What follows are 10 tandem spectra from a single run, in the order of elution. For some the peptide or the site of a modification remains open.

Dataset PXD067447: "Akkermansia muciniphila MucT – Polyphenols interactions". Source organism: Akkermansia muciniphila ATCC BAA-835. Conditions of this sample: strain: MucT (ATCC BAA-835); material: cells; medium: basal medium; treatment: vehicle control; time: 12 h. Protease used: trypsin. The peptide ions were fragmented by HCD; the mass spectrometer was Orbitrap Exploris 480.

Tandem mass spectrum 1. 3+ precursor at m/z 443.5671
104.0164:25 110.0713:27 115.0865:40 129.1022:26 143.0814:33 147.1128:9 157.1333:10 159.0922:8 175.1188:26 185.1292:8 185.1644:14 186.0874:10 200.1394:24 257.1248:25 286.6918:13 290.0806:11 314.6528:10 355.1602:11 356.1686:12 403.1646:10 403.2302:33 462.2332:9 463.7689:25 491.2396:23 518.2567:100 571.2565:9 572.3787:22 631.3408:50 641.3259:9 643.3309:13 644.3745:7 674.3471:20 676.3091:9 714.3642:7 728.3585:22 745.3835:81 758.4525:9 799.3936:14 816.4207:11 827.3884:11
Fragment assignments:
147.1128 → y1 +K
572.3787 → y5
286.6918 → y5 2+
463.7689 → y9 2+
290.0806 → b2 +C(+71.04)D
403.1646 → b3 +L
571.2565 → b5 +PA
129.1022 → y1-H2O
Sequence: C(+71.04)DLPAADPVKTK (about even, 40%)

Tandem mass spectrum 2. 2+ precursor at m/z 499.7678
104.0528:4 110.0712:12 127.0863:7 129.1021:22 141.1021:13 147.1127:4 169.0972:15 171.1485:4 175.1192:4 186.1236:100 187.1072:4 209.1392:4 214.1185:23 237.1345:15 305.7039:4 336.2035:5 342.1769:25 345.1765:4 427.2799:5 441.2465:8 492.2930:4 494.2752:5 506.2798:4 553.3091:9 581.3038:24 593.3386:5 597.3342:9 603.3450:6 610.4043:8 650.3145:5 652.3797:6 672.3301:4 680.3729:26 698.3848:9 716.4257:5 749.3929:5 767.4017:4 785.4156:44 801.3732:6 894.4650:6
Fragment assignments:
342.1769 → y3 +HVS
441.2465 → y4 +V
597.3342 → y6 +GV
698.3848 → y7 +T
785.4156 → y8 +S
214.1185 → b2 +NV
187.1072 → y2-H2O
680.3729 → y7-H2O
767.4017 → y8-H2O
186.1236 → a2
209.1392 → internal VH-CO
237.1345 → internal VH
336.2035 → internal VVH
345.1765 → internal VSTG
110.0712 → imm(H)
Sequence: NVSTGVVHVS (almost certain, 99%)
Modifications: none
Calculated monoisotopic mass: 997.5193 Da
Bond coverage: 5 of 9
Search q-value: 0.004
Peptide ends: one end was not made by the enzyme

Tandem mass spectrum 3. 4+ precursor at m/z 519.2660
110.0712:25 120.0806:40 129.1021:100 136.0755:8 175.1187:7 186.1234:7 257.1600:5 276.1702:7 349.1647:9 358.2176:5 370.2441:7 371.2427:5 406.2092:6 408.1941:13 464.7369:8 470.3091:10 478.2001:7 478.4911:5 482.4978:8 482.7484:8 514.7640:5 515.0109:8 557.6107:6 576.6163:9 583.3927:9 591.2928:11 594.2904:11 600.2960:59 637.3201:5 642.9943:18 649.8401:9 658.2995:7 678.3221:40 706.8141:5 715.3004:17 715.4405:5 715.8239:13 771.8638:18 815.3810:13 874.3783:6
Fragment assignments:
175.1187 → y1 +R
349.1647 → y2 +C(+71.04)
591.2928 → y4 +LE
678.3221 → y5 +S
815.3810 → y6 +H
408.1941 → y6 2+
464.7369 → y7 2+ +L
658.2995 → y10 2+ +EEE
771.8638 → y12 2+ +IN
557.6107 → y13 3+ +K
576.6163 → y14 3+ +G
600.2960 → y15 3+ +A
642.9943 → y16 3+ +K
482.4978 → y16 4+
276.1702 → b2 +FK
706.8141 → y11-NH3 2+
514.7640 → prec-H2O 4+
515.0109 → prec-NH3 4+
186.1234 → internal GK
257.1600 → internal KAG
370.2441 → internal AGKI
110.0712 → imm(H)
120.0806 → imm(F)
482.7484 → y16 4+ iso1
Sequence: FKAGKINEEELHSLEC(+71.04)R (highly likely, 90%)
Modifications: propionamide on C16
Calculated monoisotopic mass: 2073.0313 Da
Bond coverage: 12 of 16
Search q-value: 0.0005

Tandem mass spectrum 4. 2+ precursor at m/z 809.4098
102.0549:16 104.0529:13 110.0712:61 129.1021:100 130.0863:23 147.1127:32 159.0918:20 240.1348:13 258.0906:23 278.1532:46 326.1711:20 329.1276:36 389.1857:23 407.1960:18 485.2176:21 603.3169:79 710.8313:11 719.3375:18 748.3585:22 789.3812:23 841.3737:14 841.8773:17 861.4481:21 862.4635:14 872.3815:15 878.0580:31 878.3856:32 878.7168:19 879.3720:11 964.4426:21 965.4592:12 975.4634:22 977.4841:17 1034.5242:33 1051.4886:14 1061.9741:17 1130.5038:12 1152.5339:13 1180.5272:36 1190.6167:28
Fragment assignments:
147.1127 → y1 +K
1034.5242 → y9
1190.6167 → y11 +GV
258.0906 → b3 +(+26.02)-CGA
329.1276 → b4 +A
485.2176 → b6 +VG
129.1021 → y1-H2O
130.0863 → y1-NH3
Sequence: (+26.02)-CGAAVGVGPDYLDRAK (less likely, 35%)

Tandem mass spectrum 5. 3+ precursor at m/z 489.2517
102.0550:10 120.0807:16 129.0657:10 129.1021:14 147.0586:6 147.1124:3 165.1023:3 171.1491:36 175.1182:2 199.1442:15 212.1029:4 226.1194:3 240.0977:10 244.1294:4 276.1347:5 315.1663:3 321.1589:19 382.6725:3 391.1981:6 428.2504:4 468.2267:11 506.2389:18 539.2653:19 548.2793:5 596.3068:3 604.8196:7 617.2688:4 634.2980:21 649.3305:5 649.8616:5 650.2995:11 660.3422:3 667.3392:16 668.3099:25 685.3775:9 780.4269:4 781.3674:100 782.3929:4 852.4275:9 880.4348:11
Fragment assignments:
147.1124 → y1 +K
321.1589 → y2 +C(+71.04)
468.2267 → y3 +F
539.2653 → y4 +A
668.3099 → y5 +E
391.1981 → y6 2+ +I
852.4275 → y7 +A
548.2793 → y9 2+ +DK
604.8196 → y10 2+ +L
129.1021 → y1-H2O
650.2995 → y5-H2O
660.3422 → y11-NH3 2+
240.0977 → b2-H2O
596.3068 → b5-H2O
667.3392 → b6-H2O
780.4269 → b7-H2O
102.0550 → a1
315.1663 → internal DKA
428.2504 → internal LDKA
120.0807 → imm(F)
Sequence: EQLDKAIEAFC(+71.04)K (highly likely, 90%)
Modifications: propionamide on C11
Calculated monoisotopic mass: 1464.7283 Da
Bond coverage: 9 of 11
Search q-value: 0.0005

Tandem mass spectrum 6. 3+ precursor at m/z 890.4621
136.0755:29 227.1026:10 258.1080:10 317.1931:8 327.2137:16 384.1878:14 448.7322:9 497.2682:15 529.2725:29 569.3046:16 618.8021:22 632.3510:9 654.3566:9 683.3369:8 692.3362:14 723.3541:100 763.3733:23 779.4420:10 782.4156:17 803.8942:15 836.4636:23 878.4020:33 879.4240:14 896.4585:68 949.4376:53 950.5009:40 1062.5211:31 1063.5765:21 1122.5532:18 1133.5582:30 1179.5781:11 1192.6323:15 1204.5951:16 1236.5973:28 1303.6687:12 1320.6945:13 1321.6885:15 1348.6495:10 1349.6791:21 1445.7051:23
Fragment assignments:
569.3046 → y5
779.4420 → y7 +PI
836.4636 → y8 +G
950.5009 → y9 +N
1192.6323 → y11 +EI
1320.6945 → y12 +Q
327.2137 → b3 +AVR
654.3566 → b6 +PTE
782.4156 → b7 +Q
896.4585 → b8 +N
448.7322 → b8 2+
1122.5532 → b10 +PE
1179.5781 → b11 +G
1236.5973 → b12 +G
618.8021 → b12 2+
1349.6791 → b13 +I
803.8942 → b15 2+ +QE
1303.6687 → y12-NH3
879.4240 → b8-NH3
1321.6885 → a13
227.1026 → internal PE
258.1080 → internal EQ
Sequence: AVRPTEQNPEGGIQEINGPIHISNV (almost certain, 99%)
Modifications: none
Calculated monoisotopic mass: 2668.3569 Da
Bond coverage: 14 of 24
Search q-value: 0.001
Peptide ends: one end was not made by the enzyme

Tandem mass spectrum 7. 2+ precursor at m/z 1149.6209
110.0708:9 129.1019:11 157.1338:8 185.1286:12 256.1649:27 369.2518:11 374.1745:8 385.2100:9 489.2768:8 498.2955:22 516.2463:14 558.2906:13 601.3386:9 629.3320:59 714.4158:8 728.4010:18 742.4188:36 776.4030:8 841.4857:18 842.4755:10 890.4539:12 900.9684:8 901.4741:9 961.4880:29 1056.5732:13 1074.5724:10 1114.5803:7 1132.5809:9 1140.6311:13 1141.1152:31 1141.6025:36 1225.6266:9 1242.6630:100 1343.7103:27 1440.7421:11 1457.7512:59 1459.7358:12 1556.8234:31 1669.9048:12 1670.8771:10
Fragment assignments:
489.2768 → y4
776.4030 → y6 +C(+71.04)I
890.4539 → y7 +N
961.4880 → y8 +A
1074.5724 → y9 +I
1242.6630 → y11 +PA
1343.7103 → y12 +T
1457.7512 → y13 +N
1556.8234 → y14 +V
1669.9048 → y15 +L
900.9684 → y16 2+ +M
185.1286 → b2 +AL
256.1649 → b3 +A
369.2518 → b4 +I
498.2955 → b5 +E
629.3320 → b6 +M
742.4188 → b7 +L
841.4857 → b8 +V
1056.5732 → b10 +NT
129.1019 → y1-H2O
1225.6266 → y11-NH3
157.1338 → a2
601.3386 → a6
1141.1152 → prec-NH3 2+
374.1745 → internal IEM
901.4741 → y16 2+ iso1
Sequence: ALAIEMLVNTPAIANC(+71.04)IREGK (more likely than not, 70%)

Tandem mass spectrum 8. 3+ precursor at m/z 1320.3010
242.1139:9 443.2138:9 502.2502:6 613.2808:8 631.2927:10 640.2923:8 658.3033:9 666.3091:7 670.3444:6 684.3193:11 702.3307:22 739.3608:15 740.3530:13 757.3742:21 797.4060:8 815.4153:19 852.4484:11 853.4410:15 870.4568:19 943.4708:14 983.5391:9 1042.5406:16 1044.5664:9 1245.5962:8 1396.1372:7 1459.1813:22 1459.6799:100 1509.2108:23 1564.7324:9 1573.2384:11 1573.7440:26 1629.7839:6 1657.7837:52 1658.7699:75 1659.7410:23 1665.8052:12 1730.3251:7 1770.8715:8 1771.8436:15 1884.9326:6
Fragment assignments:
1459.1813 → y26 2+
502.2502 → b5
631.2927 → b6 +E
702.3307 → b7 +A
815.4153 → b8 +L
943.4708 → b9 +Q
1042.5406 → b10 +V
1564.7324 → y14-NH3
242.1139 → b3-H2O
613.2808 → b6-H2O
684.3193 → b7-H2O
797.4060 → b8-H2O
443.2138 → internal LEEA
Sequence: ASTLEEALQVPMAEGSTEEYIKAMC(+71.04)SSIGENMALRK (less likely, 25%)

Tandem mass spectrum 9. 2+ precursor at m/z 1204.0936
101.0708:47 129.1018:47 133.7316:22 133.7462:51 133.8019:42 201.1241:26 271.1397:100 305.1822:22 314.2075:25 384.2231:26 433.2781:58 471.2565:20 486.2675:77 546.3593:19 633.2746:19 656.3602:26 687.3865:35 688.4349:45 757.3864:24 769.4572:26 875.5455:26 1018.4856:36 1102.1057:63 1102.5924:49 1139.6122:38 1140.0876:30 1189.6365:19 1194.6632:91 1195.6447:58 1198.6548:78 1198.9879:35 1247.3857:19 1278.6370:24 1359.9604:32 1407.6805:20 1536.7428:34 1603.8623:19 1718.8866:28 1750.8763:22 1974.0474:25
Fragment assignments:
633.2746 → y6
1018.4856 → y10
1278.6370 → y12 +FI
1407.6805 → y13 +E
1536.7428 → y14 +E
1750.8763 → y16 +TI
271.1397 → b3 +AAQ
384.2231 → b4 +I
471.2565 → b5 +S
757.3864 → b8 +GQT
101.0708 → imm(Q)
Sequence: AAQISGQTIEEFIRSAALEDAGE picked at isotope +1 (highly likely, 90%)
Modifications: none
Calculated monoisotopic mass: 2405.1710 Da
Bond coverage: 10 of 22
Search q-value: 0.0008

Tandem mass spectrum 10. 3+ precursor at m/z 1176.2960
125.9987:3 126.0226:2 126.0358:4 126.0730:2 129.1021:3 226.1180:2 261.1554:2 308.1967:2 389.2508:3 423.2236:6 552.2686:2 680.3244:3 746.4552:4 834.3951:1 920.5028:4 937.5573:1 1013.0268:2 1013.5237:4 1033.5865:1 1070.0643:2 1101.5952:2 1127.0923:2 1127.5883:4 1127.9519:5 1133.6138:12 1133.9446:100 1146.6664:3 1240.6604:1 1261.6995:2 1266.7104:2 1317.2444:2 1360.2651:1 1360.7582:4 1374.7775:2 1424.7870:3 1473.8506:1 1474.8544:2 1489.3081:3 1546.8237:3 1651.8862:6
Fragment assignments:
261.1554 → y3 +GGK
389.2508 → y4 +K
746.4552 → y7 +PFL
920.5028 → y8 +C(+71.04)
1033.5865 → y9 +I
1146.6664 → y10 +L
1261.6995 → y11 +D
1374.7775 → y12 +I
1473.8506 → y13 +V
1133.6138 → y31 3+
226.1180 → b3 +GAP
680.3244 → b7
129.1021 → y1-H2O
1474.8544 → y13 iso1
Sequence: GAPPLDEQSTSTEVLETGIKVIDLIC(+71.04)PFLKGGK (about even, 40%)